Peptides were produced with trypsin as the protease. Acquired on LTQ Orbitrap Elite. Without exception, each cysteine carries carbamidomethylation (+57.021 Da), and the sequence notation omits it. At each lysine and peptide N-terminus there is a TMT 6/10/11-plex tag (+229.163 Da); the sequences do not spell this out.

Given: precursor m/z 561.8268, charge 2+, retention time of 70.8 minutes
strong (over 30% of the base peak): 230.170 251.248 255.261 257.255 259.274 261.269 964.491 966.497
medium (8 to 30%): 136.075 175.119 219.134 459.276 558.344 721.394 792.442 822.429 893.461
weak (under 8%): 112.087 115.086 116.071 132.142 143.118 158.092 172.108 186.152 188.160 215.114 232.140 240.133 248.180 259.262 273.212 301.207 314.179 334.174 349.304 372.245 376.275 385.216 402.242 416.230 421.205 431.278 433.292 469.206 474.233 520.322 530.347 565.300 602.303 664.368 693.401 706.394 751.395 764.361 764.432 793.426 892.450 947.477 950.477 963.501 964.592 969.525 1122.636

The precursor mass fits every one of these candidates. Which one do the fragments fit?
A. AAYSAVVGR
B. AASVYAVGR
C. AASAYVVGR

B, that is, AASVYAVGR.

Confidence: confident
Annotation: immonium R-NH3 = 112.087, immonium Y = 136.075, y1-NH3 = 158.092, y1 = 175.119, y2-NH3 = 215.114, cleaved tag = 230.170, y2 = 232.140, a1 = 273.212, b1 = 301.207, y3-NH3 = 314.179, b2 = 372.245, y4-NH3 = 385.216, y4 = 402.242, a3 = 431.278, b3 = 459.276, a4 = 530.347, b4 = 558.344, y5 = 565.300, y6 = 664.368, b5 = 721.394, y7 = 751.395, b6 = 792.442, prec = 1122.636